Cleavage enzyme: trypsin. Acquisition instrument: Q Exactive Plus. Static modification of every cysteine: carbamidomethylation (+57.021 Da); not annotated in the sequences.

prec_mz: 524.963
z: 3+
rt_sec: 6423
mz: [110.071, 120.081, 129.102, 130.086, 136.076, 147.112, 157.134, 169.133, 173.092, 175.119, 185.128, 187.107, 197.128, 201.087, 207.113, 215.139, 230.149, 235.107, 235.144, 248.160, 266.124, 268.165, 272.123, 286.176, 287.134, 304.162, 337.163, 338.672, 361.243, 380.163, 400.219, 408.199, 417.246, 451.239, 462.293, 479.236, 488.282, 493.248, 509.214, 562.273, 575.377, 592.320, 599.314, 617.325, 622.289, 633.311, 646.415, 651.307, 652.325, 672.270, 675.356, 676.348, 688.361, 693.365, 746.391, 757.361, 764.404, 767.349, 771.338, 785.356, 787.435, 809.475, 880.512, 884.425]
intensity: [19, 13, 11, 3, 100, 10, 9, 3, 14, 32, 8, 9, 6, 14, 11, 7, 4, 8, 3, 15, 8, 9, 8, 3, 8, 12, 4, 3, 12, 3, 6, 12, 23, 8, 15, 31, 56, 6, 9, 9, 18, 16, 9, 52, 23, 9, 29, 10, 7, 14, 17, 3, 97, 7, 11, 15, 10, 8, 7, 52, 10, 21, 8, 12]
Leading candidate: GAHAAAITAYALTLTK, probability 0.99
Mods: none
Theoretical neutral mass: 1571.8671 Da
Matched intensity: 40%
Backbone bonds with an ion: 13 of 15
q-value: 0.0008
Specificity: one end was not made by the enzyme
Marked peaks: 110.071 is imm. H; 129.102 is y1-H2O; 130.086 is y1-NH3; 136.076 is imm. Y; 147.112 is y1; 230.149 is y2-H2O; 248.160 is y2; 266.124 is b3; 268.165 is AIT-H2O internal; 286.176 is AIT internal; 337.163 is b4; 361.243 is y3; 408.199 is b5; 451.239 is a6; 462.293 is y4; 479.236 is b6; 575.377 is y5; 592.320 is b7; 646.415 is y6; 675.356 is b8-H2O; 693.365 is b8; 746.391 is b9-H2O; 764.404 is b9; 809.475 is y7; 880.512 is y8